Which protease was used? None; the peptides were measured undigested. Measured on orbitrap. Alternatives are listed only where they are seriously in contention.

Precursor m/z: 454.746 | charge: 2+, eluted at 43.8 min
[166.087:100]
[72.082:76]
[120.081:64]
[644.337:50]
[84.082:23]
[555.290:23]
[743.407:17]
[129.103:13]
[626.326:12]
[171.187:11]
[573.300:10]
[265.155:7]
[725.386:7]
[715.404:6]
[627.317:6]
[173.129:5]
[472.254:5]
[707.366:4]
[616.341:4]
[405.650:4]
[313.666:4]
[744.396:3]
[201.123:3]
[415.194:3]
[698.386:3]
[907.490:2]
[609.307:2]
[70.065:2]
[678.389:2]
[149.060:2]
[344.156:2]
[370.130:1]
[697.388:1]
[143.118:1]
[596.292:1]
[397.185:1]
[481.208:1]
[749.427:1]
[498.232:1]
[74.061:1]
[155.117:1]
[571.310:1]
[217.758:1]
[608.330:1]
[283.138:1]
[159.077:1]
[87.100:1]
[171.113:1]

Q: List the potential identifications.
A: KTNGATAVF
Confidence: 0.95

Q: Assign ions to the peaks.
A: 72.082 [V immonium], 74.061 [T immonium], 84.082 [K-NH3 immonium], 120.081 [F immonium], 143.118 [internal-AV-CO], 166.087 [y1], 171.113 [internal-AV], 265.155 [y2], 313.666 [b7-H2O++], 344.156 [internal-TNGA], 472.254 [b5], 555.290 [b6-H2O], 573.300 [b6], 616.341 [a7], 626.326 [b7-H2O], 627.317 [b7-NH3], 644.337 [b7], 743.407 [b8]

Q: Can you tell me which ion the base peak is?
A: The peak at m/z 166.087 comes from y1, that is, the last residue (F), charge 1+.

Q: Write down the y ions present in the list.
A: y1 and y2.